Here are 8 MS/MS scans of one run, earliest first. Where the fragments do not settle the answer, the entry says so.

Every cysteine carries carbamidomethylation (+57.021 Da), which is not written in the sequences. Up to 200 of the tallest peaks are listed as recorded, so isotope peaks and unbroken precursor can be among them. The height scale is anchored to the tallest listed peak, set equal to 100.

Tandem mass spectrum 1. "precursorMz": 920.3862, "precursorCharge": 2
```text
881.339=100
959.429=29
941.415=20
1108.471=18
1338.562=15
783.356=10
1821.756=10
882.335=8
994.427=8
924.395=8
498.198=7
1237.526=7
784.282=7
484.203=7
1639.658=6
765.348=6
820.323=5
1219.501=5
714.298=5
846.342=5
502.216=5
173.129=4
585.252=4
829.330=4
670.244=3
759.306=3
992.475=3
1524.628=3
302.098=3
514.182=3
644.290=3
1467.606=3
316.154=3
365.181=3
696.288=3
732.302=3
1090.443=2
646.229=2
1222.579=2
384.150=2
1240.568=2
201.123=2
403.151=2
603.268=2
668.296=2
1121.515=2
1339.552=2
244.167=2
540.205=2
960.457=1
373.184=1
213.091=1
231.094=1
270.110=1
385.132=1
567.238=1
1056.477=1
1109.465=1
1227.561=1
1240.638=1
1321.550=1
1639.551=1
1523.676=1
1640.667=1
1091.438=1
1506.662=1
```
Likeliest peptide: TVDGETENLPNGDSS(+79.97)PK [leaning] / TVDGETENLPNGDS(+79.97)SPK [doubtful]
The site of the modification is ambiguous.
Fragment annotation for the leading candidate: 881.339 [y8], 959.429 [b9], 941.415 [b9-H2O], 1108.471 [y10], 1338.562 [y12], 783.356 [y8-H3PO4], 882.335 [y8 13C], 994.427 [y9], 498.198 [y4], 1237.526 [y11], 784.282 [y7], 484.203 [b5-H2O], 1639.658 [y15], 820.323 [y15^2], 1219.501 [y11-H2O], 714.298 [b7-H2O], 846.342 [b8], 502.216 [b5], 173.129 [a2], 585.252 [b6-H2O], 829.330 [b8-NH3], 670.244 [y6], 1524.628 [y14], 302.098 [int DGE], 1467.606 [y13], 316.154 [b3], 732.302 [b7], 1090.443 [y10-H2O], 384.150 [int PNGD], 1240.568 [y12-H3PO4], 201.123 [b2], 603.268 [b6], 244.167 [y2], 1056.477 [b10], 1109.465 [y10 13C], 1227.561 [b12], 1321.550 [y12-NH3], 1640.667 [y15 13C], 1091.438 [y10-H2O 13C]

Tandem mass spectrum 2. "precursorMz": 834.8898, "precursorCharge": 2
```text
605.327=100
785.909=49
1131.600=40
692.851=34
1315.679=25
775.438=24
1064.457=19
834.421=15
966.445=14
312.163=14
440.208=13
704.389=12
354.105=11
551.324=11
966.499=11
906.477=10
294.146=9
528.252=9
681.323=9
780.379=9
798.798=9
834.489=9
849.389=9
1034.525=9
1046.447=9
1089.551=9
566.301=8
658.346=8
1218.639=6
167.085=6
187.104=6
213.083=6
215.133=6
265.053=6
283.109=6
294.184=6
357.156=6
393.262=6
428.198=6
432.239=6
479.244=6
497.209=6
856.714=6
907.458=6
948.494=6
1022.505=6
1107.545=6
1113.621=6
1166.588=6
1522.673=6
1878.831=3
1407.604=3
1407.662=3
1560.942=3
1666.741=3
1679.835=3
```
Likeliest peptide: SVS(+79.97)PSPQMAVPDVFK [confident]
Share of listed intensity explained: 61%; Order taken from the database: S1-S3, P11-V13
Fragment annotation: 605.327 [y5], 785.909 [precursor-H3PO4^2], 1131.600 [y10], 692.851 [y13-H3PO4^2], 1315.679 [y12], 775.438 [y7], 1064.457 [b10], 440.208 [b5-H3PO4], 704.389 [y6], 354.105 [b3], 906.477 [y8], 1034.525 [y9], 1046.447 [b10-H2O], 566.301 [y10^2], 658.346 [y12^2], 1218.639 [y11], 294.184 [y2], 428.198 [int PQMA], 1522.673 [b14]

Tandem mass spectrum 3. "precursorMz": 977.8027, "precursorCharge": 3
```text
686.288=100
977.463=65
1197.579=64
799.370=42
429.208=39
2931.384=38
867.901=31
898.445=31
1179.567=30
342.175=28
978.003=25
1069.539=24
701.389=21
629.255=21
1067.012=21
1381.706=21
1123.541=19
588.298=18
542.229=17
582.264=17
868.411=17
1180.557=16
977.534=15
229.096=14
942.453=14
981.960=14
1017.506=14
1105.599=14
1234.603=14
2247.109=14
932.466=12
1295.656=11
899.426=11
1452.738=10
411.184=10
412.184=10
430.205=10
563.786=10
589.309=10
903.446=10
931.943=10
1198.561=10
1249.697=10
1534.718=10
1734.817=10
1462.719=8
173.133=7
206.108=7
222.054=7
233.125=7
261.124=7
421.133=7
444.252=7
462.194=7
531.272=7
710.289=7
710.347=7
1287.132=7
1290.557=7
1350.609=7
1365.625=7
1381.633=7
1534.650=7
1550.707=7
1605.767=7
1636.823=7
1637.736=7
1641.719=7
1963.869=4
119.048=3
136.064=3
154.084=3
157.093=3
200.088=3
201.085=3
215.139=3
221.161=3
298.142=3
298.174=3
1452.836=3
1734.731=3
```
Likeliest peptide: NNLSPSASQGIGAPSPYSYAAVLGSSLS(+79.97)R [leaning] / NNLSPSASQGIGAPSPYSYAAVLGSS(+79.97)LSR [doubtful]
The site of the modification is ambiguous.
Fragment annotation for the leading candidate: 686.288 [y6], 1197.579 [b13], 799.370 [y7], 429.208 [b4], 2931.384 [precursor], 867.901 [y16^2], 898.445 [y8], 1179.567 [b13-H2O], 342.175 [b3], 1069.539 [b11], 701.389 [y7-H3PO4], 629.255 [y5], 588.298 [y6-H3PO4], 542.229 [y4], 229.096 [b2], 1105.599 [y11-H3PO4], 899.426 [b9], 1452.738 [y14-H3PO4], 412.184 [b4-NH3], 931.943 [y18^2], 1734.817 [y16], 261.124 [int PY], 444.252 [y4-H3PO4], 1550.707 [y14], 1636.823 [y16-H3PO4], 1637.736 [y15], 298.174 [int LSP]

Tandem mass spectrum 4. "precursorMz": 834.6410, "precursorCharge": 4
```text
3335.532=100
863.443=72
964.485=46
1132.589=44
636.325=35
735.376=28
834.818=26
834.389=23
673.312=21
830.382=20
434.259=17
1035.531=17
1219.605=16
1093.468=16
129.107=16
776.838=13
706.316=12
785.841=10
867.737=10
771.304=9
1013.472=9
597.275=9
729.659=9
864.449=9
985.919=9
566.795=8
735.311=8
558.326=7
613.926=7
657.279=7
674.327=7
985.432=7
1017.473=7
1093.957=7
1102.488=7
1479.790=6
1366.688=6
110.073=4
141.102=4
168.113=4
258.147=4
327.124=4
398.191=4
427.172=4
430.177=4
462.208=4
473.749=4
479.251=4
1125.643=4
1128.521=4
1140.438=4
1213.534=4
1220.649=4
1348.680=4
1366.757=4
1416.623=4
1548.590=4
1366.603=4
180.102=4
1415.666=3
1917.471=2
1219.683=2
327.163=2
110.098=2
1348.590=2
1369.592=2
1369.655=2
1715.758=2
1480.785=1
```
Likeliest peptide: KTDGSTT(+79.97)PAYAHGQHHSIFSPATGAVSDSSLK [doubtful] / KTDGS(+79.97)TTPAYAHGQHHSIFSPATGAVSDSSLK [doubtful] / KT(+79.97)DGSTTPAYAHGQHHSIFSPATGAVSDSSLK [doubtful] / KTDGST(+79.97)TPAYAHGQHHSIFSPATGAVSDSSLK [doubtful]
The site of the modification is ambiguous.
Fragment annotation for the leading candidate: 3335.532 [precursor], 863.443 [y9], 964.485 [y10], 1132.589 [y12], 636.325 [y6], 735.376 [y7], 673.312 [b7-H3PO4], 830.382 [precursor-NH3^4], 434.259 [y4], 1035.531 [y11], 1219.605 [y13], 1093.468 [b20-H2O^2], 706.316 [b19^3], 867.737 [b25^3], 771.304 [b7], 597.275 [int PAYAHG], 864.449 [y9 13C], 566.795 [y12^2], 735.311 [b20^3], 657.279 [b18^3], 985.432 [b18^2], 1102.488 [b20^2], 1479.790 [y15], 1366.688 [y14], 110.073 [imm(H)], 258.147 [int AVS], 473.749 [y10-H2O^2], 1348.680 [y14-H2O], 1415.666 [y27-NH3^2], 327.163 [b3-H2O], 1480.785 [y15 13C]

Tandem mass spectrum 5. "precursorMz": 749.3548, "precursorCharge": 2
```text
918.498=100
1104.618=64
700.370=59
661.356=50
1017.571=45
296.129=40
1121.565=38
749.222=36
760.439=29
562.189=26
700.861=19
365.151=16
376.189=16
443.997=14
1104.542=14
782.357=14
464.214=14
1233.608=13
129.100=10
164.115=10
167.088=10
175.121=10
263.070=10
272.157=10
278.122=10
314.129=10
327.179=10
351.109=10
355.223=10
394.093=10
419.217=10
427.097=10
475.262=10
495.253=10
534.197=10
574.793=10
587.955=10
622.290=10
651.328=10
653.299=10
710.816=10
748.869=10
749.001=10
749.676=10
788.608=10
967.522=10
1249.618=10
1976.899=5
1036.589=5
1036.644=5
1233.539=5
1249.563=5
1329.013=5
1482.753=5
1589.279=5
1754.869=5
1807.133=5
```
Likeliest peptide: S(+79.97)PESVSAVSVVSNR [confident]
Share of listed intensity explained: 48%; Order taken from the database: S1-E3, S6-A7, S9-V10, S12-N13
Fragment annotation: 918.498 [y9], 1104.618 [y11], 700.370 [precursor-H3PO4^2], 661.356 [y6], 1017.571 [y10], 296.129 [b3-H3PO4], 760.439 [y7], 562.189 [b5-H2O], 376.189 [y3], 175.121 [y1], 394.093 [b3], 475.262 [y4]

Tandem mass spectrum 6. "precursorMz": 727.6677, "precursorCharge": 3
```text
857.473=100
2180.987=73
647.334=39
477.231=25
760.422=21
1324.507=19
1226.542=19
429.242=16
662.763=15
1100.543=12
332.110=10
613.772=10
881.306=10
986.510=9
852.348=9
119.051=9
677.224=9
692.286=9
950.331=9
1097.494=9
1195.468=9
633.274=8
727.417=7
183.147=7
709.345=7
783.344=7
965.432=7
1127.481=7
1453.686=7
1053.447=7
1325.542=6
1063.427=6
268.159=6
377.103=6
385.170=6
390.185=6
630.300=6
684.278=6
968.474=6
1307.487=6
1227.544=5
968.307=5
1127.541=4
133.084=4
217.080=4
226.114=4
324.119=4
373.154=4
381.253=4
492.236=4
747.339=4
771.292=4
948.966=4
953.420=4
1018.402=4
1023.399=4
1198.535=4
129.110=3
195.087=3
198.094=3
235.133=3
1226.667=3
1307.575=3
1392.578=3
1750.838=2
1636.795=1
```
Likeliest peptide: VSGS(+79.97)EHGFSLNEPLGISENK [tentative] / VS(+79.97)GSEHGFSLNEPLGISENK [doubtful]
The site of the modification is ambiguous.
Fragment annotation for the leading candidate: 857.473 [y8], 2180.987 [precursor], 647.334 [y6], 477.231 [y4], 760.422 [y7], 1324.507 [b12], 1226.542 [b12-H3PO4], 429.242 [y8^2], 662.763 [b12^2], 1100.543 [y10], 613.772 [b12-H3PO4^2], 881.306 [b8], 986.510 [y9], 677.224 [b6], 950.331 [b9-H2O], 1097.494 [b11-H3PO4], 1195.468 [b11], 783.344 [b8-H3PO4], 1063.427 [b10-H2O], 630.300 [y6-NH3], 1307.487 [b12-NH3], 1227.544 [b12-H3PO4 13C], 217.080 [int SE], 226.114 [b3-H2O], 492.236 [b10-H3PO4^2], 747.339 [b15-H3PO4^2], 948.966 [y18-H3PO4^2], 195.087 [int HG]

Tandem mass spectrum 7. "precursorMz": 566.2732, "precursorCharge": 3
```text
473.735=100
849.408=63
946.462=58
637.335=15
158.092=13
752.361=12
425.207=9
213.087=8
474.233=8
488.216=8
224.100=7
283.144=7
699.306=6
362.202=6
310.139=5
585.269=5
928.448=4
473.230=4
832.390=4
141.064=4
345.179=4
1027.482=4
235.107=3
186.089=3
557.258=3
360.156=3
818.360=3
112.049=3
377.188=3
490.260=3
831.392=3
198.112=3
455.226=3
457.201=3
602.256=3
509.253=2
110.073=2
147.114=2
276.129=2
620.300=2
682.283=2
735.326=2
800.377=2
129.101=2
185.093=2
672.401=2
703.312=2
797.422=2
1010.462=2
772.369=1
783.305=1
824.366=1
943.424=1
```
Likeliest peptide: EHWWIPPEIM(+15.99)AGSK [doubtful]
Fragment annotation: 473.735 [b7^2], 849.408 [b6], 946.462 [b7], 752.361 [b5], 425.207 [b6^2], 474.233 [b7^2 13C], 362.202 [y4], 928.448 [b7-H2O], 345.179 [y4-NH3], 831.392 [b6-H2O], 110.073 [imm(H)], 147.114 [y1]

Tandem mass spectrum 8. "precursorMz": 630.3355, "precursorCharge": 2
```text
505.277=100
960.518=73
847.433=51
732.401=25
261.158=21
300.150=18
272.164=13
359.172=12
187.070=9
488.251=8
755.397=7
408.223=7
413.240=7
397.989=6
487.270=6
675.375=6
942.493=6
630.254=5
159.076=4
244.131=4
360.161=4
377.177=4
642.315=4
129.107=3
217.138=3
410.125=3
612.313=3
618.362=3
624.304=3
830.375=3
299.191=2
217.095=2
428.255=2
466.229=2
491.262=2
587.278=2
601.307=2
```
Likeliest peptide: DAILDGGIPFNK [confident]
Share of listed intensity explained: 88%; Order taken from the database: D1-A2, N11-K12
Fragment annotation: 505.277 [y4], 960.518 [y9], 847.433 [y8], 732.401 [y7], 261.158 [y2], 300.150 [b3], 272.164 [a3], 359.172 [int PFN], 187.070 [b2], 488.251 [y4-NH3], 755.397 [b8], 408.223 [y3], 413.240 [b4], 487.270 [y4-H2O], 675.375 [y6], 942.493 [y9-H2O], 159.076 [a2], 244.131 [y2-NH3], 642.315 [b7], 618.362 [y5], 624.304 [b7-H2O]

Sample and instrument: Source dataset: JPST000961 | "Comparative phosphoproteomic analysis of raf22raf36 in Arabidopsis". Sample source (organism): Arabidopsis thaliana. Proteins were digested with trypsin. Mass spectrometer used: TripleTOF 5600.